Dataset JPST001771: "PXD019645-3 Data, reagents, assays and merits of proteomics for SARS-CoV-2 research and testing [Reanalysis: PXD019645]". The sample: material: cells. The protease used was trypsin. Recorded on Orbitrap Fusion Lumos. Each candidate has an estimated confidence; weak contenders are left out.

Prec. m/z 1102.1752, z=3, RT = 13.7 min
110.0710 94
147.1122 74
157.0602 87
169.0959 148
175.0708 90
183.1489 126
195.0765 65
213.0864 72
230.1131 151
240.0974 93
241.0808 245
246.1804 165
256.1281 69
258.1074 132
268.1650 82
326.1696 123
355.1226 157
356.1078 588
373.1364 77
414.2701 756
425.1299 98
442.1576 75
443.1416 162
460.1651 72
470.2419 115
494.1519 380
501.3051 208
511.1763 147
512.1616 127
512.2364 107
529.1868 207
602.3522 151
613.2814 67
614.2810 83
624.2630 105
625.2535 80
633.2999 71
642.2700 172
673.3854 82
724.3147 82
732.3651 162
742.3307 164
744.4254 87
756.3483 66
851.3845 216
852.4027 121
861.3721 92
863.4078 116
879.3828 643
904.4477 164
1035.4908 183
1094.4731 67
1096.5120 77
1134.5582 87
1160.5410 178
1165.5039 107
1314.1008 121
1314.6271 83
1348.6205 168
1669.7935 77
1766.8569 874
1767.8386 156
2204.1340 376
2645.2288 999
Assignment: QEDSSLPLDGETEHPPFQYVMC(+57.02)AATSPAVK
Probability: 0.99
Could also be: -
Elemental formula: C143H218N36O50S2 | Calculated monoisotopic mass: 3303.5064 Da | Precursor error: -0.8 ppm | Matched intensity: 67% | Bond coverage: 17 of 29 | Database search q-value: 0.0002 | Order taken from the database: Q1-E2, S5-L6, P7-D9, G10-H14, P16-Y19, P27-A28
Labelled peaks: 2645.2288 y24, 1766.8569 y16, 414.2701 y4, 356.1078 b3-NH3, 241.0808 b2-NH3, 501.3051 y5, 529.1868 b5-H2O, 1035.4908 y10, 1160.5410 y21++, 642.2700 b6-H2O, 246.1804 y2, 904.4477 y9, 443.1416 b4-NH3, 732.3651 internal PPFQYV, 355.1226 b3-H2O, 602.3522 y6, 230.1131 a2, 169.0959 internal PA, 258.1074 b2, 326.1696 internal PLD, 1314.1008 y24-H2O++, 852.4027 b8-H2O, 470.2419 internal PPFQ, 512.2364 internal PLDGE, 110.0710 H immonium, 240.0974 b2-H2O, 175.0708 internal SS, 157.0602 internal SS-H2O, 744.4254 y8, 1134.5582 y11, 268.1650 internal PAV, 673.3854 y7, 373.1364 b3, 1669.7935 y15, 442.1576 b4-H2O, 147.1122 y1, 460.1651 b4, 633.2999 internal PPFQY, 256.1281 internal SPA, 613.2814 internal PLDGET